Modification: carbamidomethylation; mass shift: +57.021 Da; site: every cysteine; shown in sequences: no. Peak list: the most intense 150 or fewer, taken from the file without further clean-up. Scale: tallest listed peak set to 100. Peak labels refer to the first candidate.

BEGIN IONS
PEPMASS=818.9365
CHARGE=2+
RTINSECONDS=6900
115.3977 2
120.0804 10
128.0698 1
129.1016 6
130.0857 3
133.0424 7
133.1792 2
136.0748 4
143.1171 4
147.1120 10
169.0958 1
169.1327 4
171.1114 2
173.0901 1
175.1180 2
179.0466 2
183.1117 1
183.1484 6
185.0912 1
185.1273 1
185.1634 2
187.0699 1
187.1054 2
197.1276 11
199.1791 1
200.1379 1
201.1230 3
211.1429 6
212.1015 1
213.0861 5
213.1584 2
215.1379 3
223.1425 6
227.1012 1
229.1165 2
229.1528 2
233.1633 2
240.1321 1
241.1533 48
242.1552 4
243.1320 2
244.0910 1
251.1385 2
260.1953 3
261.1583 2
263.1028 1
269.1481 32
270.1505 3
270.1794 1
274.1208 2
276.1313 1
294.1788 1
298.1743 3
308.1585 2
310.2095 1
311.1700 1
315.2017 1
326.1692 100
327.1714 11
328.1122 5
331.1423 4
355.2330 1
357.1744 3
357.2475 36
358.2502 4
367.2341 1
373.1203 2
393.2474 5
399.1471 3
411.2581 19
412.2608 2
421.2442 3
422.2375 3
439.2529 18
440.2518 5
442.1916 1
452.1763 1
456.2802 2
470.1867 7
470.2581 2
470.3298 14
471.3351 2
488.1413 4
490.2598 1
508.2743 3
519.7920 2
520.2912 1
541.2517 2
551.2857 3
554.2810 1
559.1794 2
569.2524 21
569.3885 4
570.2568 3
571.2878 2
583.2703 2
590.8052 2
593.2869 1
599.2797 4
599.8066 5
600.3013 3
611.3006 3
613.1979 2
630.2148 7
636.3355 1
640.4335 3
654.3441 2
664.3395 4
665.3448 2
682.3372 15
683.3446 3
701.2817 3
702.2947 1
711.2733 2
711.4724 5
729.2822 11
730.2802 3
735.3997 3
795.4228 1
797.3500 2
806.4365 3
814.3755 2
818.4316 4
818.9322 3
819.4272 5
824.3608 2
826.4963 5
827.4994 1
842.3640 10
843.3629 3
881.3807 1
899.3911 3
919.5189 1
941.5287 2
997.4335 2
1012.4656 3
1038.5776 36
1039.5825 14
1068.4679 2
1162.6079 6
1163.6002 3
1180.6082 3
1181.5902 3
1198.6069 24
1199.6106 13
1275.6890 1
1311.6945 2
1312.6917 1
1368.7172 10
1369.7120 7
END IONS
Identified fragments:
| m/z | ion |
|---|---|
| 147.1120 | y1 +K |
| 260.1953 | y2 +I |
| 357.2475 | y3 +P |
| 470.3298 | y4 +I |
| 640.4335 | y6 +AV |
| 711.4724 | y7 +A |
| 826.4963 | y8 +D |
| 941.5287 | y9 +D |
| 1038.5776 | y10 +P |
| 519.7920 | y10²⁺ |
| 1198.6069 | y11 +C |
| 599.8066 | y11²⁺ |
| 1311.6945 | y12 +I |
| 1368.7172 | y13 +G |
| 269.1481 | b2 +[Delta:H(2)C(2)]-EL |
| 326.1692 | b3 +G |
| 439.2529 | b4 +I |
| 599.2797 | b5 +C |
| 1068.4679 | b10 |
| 129.1016 | y1-H2O |
| 130.0857 | y1-NH3 |
| 1181.5902 | y11-NH3 |
| 590.8052 | y11-H2O²⁺ |
| 251.1385 | b2-H2O |
| 308.1585 | b3-H2O |
| 421.2442 | b4-H2O |
| 128.0698 | a1 |
| 241.1533 | a2 |
| 298.1743 | a3 |
| 411.2581 | a4 |
| 571.2878 | a5 |
| 818.9322 | prec²⁺ |
| 143.1171 | internal LG-CO |
| 171.1114 | internal LG |
| 183.1484 | internal IP-CO |
| 185.0912 | internal PD-CO |
| 185.1634 | internal VI-CO |
| 187.0699 | internal DA |
| 211.1429 | internal IP |
| 213.0861 | internal PD |
| 213.1584 | internal VI |
| 274.1208 | internal IC |
| 310.2095 | internal VIP |
| 328.1122 | internal PDD |
| 331.1423 | internal GIC |
| 355.2330 | internal AAVI |
| 357.1744 | internal DAAV |
| 399.1471 | internal PDDA |
| 470.1867 | internal PDDAA |
| 488.1413 | internal CPDD |
| 569.2524 | internal PDDAAV |
| 133.0424 | Imm-C(cam) |
| 242.1552 | a2 13C |
| 270.1505 | b2 13C |
| 327.1714 | b3 13C |
| 358.2502 | y3 13C |
| 412.2608 | a4 13C |
| 440.2518 | b4 13C |
| 471.3351 | y4 13C |
| 520.2912 | y10²⁺ 13C |
| 570.2568 | internal PDDAAV 13C |
| 819.4272 | prec²⁺ 13C |
| 827.4994 | y8 13C |
| 1039.5825 | y10 13C |
| 1199.6106 | y11 13C |
| 1312.6917 | y12 13C |
| 1369.7120 | y13 13C |
Best hit: [Delta:H(2)C(2)]-ELGICPDDAAVIPIK [0.85]
PTMs: an acetaldehyde adduct on the N-terminus; Error: +2.6 ppm; Share of listed intensity explained: 71%; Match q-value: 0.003; Order taken from the database: E1-L2

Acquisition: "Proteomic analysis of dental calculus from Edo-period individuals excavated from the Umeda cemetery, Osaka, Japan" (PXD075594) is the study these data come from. The biological source of the sample is Homo sapiens. The sample: material: dental calculus (archaeological). Peptides were generated by digestion with trypsin. Mass spectrometer Q Exactive Plus, fragmentation HCD.